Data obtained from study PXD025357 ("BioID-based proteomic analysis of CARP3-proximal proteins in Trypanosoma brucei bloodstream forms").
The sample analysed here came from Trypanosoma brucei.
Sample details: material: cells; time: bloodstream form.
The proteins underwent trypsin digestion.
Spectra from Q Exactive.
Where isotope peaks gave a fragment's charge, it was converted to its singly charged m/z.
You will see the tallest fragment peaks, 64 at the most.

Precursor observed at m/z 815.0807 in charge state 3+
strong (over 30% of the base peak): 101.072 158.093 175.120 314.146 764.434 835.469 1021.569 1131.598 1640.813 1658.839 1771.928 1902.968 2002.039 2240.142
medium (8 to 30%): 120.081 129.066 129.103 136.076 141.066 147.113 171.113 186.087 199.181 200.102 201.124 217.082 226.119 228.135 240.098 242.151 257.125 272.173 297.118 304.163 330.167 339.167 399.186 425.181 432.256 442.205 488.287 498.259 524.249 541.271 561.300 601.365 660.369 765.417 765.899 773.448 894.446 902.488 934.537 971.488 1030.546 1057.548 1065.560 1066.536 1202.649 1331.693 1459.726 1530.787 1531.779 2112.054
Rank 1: NAQQVMLQAQEATQQ[Deamidated]LVEKER
Confidence in the match: strong, 90%
Alternative assignments: NAQQVMLQAQEATQ[Deamidated]QLVEKER (very weak, 10%)
Mods: deamidation on Q15 | Monoisotopic mass: 2442.2173 Da | Share of listed intensity explained: 63% | Bond coverage: 19 of 20 | Measured neutral mass: 2442.220 Da | Order not shown by the fragments: N1-A2
What each peak is (first sequence):
101.07  Imm-Q
158.09  a2
175.12  y1
186.09  b2
200.10  int. AQ
228.14  int. QV
242.15  int. LQ
257.13  int. QQ
297.12  b3-NH3
304.16  y2
314.15  b3
425.18  b4-NH3
432.26  y3
442.21  b4
524.25  b5-NH3
541.27  b5
561.30  y4
660.37  y5
765.90  y13²⁺
773.45  y6
902.49  y7
1030.55  y8
1065.56  y18²⁺
1131.60  y9
1202.65  y10
1331.69  y11
1459.73  y12
1530.79  y13
1531.78  y13 M+1
1640.81  y14-H2O
1658.84  y14
1771.93  y15
1902.97  y16
2002.04  y17
2112.05  y18-H2O
2240.14  y19-H2O